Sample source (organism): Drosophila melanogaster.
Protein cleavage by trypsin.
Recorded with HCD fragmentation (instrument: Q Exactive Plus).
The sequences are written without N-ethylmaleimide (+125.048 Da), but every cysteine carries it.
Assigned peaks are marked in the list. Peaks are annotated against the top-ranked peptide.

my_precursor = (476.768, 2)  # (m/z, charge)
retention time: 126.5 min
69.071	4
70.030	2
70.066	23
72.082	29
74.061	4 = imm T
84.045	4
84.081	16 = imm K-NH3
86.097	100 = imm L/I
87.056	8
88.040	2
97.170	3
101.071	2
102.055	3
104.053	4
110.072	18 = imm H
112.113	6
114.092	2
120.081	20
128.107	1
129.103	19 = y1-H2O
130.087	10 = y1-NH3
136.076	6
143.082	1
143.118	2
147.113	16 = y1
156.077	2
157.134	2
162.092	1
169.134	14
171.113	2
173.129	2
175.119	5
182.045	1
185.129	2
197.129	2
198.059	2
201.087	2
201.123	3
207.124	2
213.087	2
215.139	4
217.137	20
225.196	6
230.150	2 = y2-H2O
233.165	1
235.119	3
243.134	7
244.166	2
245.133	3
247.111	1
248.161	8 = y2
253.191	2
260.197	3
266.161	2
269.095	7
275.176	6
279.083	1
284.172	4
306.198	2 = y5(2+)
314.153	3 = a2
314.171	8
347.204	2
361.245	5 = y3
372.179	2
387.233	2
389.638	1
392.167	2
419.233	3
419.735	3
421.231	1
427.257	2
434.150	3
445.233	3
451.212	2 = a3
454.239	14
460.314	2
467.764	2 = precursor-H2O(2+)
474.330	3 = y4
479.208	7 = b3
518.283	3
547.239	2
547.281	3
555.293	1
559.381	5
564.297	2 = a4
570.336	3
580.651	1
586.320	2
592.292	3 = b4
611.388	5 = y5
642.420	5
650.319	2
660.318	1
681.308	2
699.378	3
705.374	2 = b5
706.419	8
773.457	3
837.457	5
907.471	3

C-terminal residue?
Lysine (K)

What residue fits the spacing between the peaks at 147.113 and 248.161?
The peaks are 101.048 apart, matching threonine (T) with residue mass 101.048.

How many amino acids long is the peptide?
The peptide has 7 residues.

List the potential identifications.
CIHILTK
Match probability: 98%
Likely co-fragmented peptide: IMM[Oxidation]VSLLK (2+, m/z 475.77): b2 = 245.133 | y2 = 260.197 | b3 = 392.167 | y4 = 460.314 | y5 = 559.381 | y6 = 706.419 | y7 = 837.457